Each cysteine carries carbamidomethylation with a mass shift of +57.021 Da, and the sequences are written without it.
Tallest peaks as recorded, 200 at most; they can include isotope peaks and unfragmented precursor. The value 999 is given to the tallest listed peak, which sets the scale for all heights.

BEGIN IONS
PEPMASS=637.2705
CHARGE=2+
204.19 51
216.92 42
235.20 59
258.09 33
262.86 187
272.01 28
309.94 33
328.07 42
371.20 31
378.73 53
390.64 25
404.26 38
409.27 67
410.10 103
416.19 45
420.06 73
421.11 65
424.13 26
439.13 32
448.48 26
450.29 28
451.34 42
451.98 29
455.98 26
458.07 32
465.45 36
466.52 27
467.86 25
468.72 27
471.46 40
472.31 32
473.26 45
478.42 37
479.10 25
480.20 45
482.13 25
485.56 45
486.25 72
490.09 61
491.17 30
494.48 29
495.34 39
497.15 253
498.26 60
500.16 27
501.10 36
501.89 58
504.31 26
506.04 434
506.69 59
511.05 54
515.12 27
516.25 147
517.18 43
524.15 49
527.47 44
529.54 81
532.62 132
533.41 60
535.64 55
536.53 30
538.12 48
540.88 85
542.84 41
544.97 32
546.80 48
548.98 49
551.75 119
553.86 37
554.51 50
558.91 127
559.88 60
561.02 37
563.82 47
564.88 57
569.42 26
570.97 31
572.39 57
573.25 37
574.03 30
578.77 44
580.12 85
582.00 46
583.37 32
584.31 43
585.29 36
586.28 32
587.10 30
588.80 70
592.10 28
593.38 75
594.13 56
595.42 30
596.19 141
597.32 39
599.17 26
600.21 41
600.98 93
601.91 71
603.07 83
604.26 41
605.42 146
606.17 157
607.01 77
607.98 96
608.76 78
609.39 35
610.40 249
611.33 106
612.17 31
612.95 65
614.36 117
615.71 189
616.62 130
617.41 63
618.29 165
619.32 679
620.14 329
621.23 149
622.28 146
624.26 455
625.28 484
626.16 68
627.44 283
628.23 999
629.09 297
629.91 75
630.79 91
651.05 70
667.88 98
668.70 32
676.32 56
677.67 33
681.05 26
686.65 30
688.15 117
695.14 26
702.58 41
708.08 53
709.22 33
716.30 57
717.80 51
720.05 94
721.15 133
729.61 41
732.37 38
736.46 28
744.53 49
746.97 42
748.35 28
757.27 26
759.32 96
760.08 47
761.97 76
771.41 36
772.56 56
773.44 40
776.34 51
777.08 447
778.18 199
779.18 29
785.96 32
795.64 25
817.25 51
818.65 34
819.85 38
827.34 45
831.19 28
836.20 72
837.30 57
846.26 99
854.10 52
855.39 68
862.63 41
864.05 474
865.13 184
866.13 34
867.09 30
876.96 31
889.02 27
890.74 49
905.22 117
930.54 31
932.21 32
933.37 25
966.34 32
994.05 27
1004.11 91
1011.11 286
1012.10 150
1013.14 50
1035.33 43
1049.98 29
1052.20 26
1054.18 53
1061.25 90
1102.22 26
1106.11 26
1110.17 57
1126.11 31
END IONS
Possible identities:
#1 FDFSGNGESEGK (confidence 99%)
Elemental formula: C54H76N14O22
Theoretical neutral mass: 1272.5259 Da
Precursor error: +0.5 ppm
Share of listed intensity explained: 26%
Bond coverage: 7 of 11
Residues whose order the peaks leave open: F1-D2, S9-K12
Peak labels:
* 262.86 = b2+
* 410.10 = b3+
* 420.06 = y4+
* 497.15 = b4+ or y10-H2O++
* 506.04 = y10++
* 548.98 = y5+
* 606.17 = y6+
* 607.01 = y6+ M+1
* 628.23 = p-H2O++
* 667.88 = b6+
* 668.70 = b6+ M+1
* 720.05 = y7+
* 777.08 = y8+
* 778.18 = y8+ M+1
* 854.10 = b8+
* 864.05 = y9+
* 865.13 = y9+ M+1
* 1011.11 = y10+
* 1012.10 = y10+ M+1

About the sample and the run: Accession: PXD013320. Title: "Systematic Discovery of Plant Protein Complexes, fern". Material from Ceratopteris richardii was analysed. Sample conditions: run type: fraction series; material: frond extract; extract: native extract, size exclusion chromatography. The sample was digested using trypsin. The instrument used was Orbitrap Fusion. Expect fragment mass errors of up to 0.5 m/z.